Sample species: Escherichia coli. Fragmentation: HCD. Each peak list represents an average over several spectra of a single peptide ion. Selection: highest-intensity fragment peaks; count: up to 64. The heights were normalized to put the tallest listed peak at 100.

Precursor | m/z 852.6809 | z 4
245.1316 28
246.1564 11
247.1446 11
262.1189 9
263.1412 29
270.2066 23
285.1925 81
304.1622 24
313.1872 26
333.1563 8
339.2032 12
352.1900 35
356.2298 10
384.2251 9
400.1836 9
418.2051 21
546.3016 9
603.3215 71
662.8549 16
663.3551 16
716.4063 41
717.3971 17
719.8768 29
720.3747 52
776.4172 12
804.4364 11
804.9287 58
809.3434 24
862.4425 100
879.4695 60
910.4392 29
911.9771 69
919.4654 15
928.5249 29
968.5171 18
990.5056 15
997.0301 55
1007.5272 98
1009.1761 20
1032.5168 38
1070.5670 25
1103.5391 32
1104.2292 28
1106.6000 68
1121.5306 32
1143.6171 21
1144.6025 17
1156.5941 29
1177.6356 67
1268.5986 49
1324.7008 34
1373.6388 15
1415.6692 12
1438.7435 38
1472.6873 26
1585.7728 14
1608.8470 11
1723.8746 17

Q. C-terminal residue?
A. Residue: arginine (R).

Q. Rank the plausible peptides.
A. VGGVATYRN(+0.98)SN(+0.98)FFGLVDGLNFAVQYLGKNER (firm, 99%)

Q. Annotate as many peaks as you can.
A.
y15^2: 862.4425
y8: 1007.5272
a4: 285.1925
y5: 603.3215
y16^2: 911.9771
y9: 1106.6000
y10: 1177.6356
y7: 879.4695
y14^2: 804.9287
y18^2: 997.0301
b12: 1268.5986
y6: 716.4063
y12: 1438.7435
y27^3: 1032.5168
y11: 1324.7008
b11: 1121.5306
y12^2: 719.8768
b14: 1472.6873
b4: 313.1872
y19^2: 1070.5670
y2: 304.1622
y3: 418.2051
y17^2: 968.5171
y15: 1723.8746
y11^2 13C: 663.3551
y11^2: 662.8549
y8-17: 990.5056
b9: 919.4654
b15: 1585.7728
y13^2: 776.4172
b13: 1415.6692
b8: 804.4364
y14: 1608.8470
a5: 356.2298
y4: 546.3016
NF internal: 262.1189
b5: 384.2251
DGLN internal: 400.1836
NFA internal: 333.1563

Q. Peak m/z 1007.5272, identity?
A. The ion y8 gives the peak at m/z 1007.5272; it corresponds to the last 8 residues (QYLGKNER), charge 1+.

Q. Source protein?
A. Outer membrane porin F (ompF, P02931), residues 155 to 185.

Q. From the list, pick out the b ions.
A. b4, b5, b8, b9, b11, b12, b13, b14 and b15.